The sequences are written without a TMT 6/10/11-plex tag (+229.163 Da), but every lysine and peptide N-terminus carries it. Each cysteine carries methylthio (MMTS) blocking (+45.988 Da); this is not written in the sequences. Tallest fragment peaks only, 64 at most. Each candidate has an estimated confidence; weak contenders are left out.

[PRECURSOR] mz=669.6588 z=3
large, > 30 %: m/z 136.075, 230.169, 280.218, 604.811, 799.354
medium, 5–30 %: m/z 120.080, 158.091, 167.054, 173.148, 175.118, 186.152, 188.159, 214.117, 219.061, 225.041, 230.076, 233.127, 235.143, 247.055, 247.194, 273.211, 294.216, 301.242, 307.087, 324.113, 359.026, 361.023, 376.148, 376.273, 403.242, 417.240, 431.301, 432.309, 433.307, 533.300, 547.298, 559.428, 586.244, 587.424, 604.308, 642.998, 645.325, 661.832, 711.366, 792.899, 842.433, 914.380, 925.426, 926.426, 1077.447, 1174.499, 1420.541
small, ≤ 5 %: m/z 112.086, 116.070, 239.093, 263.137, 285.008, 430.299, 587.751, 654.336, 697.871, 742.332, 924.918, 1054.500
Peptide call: KPCPYDGGVYVCR (prob. 99%)
Mods: only the fixed ones
Chemical formula: C82[13C]8H141N19[15N]2O22S4
Monoisotopic mass: 2005.9652 Da
Mass error: -5.3 ppm
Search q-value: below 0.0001
Measured neutral mass: 2005.955 Da
Assigned peaks: 112.086 (imm. R-NH3), 136.075 (imm. Y), 158.091 (y1-NH3), 175.118 (y1), 214.117 (int(GGV)), 219.061 (int(PC-CO)), 230.076 (int(DGG)), 230.169 (tag ion), 235.143 (int(VY-CO)), 247.055 (int(PC)), 263.137 (int(VY)), 294.216 (b1(2+)), 307.087 (y2-NH3), 324.113 (y2), 376.148 (int(PYD)), 417.240 (b3(2+)), 547.298 (b5(2+)), 559.428 (a1), 586.244 (y4), 587.424 (b1), 587.751 (y10(2+)), 604.811 (b6(2+)), 661.832 (b8(2+)), 711.366 (b9(2+)), 742.332 (y6), 792.899 (b10(2+)), 799.354 (y7), 842.433 (b11(2+)), 914.380 (y8), 1077.447 (y9), 1174.499 (y10), 1420.541 (y12)

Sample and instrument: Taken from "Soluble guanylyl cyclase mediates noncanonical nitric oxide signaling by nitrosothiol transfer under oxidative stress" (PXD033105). The study's record names Mus musculus and Rattus norvegicus. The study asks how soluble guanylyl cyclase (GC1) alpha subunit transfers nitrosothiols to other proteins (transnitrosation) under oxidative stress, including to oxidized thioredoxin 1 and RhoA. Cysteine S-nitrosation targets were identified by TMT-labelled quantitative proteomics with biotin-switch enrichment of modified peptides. Digestion enzyme: trypsin. Instrument used: Q Exactive HF.